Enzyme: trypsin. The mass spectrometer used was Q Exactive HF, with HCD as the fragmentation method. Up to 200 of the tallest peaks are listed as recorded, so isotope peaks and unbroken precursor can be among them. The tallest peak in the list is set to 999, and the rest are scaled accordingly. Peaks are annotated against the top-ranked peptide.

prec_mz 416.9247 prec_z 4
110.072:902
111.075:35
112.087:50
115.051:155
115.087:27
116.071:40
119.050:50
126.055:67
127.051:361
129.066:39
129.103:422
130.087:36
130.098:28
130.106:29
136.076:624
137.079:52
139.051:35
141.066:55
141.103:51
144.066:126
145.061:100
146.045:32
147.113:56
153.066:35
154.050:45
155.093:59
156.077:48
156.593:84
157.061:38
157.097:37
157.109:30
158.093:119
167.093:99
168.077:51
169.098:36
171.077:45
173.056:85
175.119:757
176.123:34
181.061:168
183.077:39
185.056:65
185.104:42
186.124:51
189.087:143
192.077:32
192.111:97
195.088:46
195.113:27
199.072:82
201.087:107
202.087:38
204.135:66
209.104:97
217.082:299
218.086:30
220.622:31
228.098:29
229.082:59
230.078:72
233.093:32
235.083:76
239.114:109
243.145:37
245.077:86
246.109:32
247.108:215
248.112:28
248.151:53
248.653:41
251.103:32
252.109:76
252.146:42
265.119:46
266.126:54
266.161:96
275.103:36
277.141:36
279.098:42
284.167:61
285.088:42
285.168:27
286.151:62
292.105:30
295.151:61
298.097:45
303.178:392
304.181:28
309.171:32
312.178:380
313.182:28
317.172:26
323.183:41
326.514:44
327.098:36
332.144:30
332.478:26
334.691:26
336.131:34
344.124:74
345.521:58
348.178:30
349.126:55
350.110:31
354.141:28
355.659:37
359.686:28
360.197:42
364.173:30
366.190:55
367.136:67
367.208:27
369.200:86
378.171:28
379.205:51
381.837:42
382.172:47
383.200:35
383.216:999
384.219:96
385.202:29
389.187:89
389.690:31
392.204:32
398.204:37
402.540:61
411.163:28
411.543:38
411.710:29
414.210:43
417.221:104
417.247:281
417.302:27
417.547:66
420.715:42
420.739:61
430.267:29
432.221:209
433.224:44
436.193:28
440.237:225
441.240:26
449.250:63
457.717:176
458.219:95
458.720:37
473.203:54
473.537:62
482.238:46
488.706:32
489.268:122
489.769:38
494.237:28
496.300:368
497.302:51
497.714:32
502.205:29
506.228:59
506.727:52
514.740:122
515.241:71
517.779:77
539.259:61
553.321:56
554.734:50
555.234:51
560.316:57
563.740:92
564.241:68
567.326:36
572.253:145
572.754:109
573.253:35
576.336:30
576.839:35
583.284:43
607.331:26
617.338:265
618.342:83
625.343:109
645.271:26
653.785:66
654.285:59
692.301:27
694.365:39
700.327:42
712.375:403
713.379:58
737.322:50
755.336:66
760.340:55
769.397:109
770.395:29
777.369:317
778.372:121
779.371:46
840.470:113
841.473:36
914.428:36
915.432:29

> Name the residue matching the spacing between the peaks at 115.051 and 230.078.
It works out to 115.027, which fits aspartate (D) (residue mass 115.027).

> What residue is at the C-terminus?
Arginine [R].

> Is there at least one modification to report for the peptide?
Yes, record carbamidomethylation on C9.

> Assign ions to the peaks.
110.072 → immonium H
175.119 → y1
136.076 → immonium Y
303.178 → y2
777.369 → y6
617.338 → y5
432.221 → y3
457.717 → y7^2
115.051 → b2
572.253 → y9^2
514.740 → y8^2
778.372 → y6 M+1
158.093 → y1-NH3
572.754 → y9^2 M+1
458.219 → y7^2 M+1
563.740 → y9-NH3^2
389.187 → y6^2
618.342 → y5 M+1
230.078 → b3
515.241 → y8^2 M+1
564.241 → y9-NH3^2 M+1
367.136 → int DNH
653.785 → y10^2
286.151 → y2-NH3
506.228 → y8-NH3^2
654.285 → y10^2 M+1
560.316 → y4
760.340 → y6-NH3
506.727 → y8-NH3^2 M+1
137.079 → immonium Y M+1
112.087 → immonium R-NH3
382.172 → y9^3 M+1
779.371 → y6 M+2
433.224 → y3 M+1
414.210 → y3-H2O
381.837 → y9^3
458.720 → y7^2 M+2
914.428 → y7
111.075 → immonium H M+1
573.253 → y9^2 M+2
176.123 → y1 M+1
309.171 → y5^2
389.690 → y6^2 M+1
157.109 → y1-H2O
915.432 → y7 M+1
304.181 → y2 M+1
436.193 → y10^3
285.168 → y2-H2O
645.271 → y10-NH3^2

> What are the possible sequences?
GGDEYDNHC[Carbamidomethyl]GKEQR (99%)

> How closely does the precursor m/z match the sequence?
The computed m/z is 416.9234; the error is therefore +3.1 ppm.

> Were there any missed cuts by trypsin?
1 found, after K11.

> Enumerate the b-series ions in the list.
b2 and b3.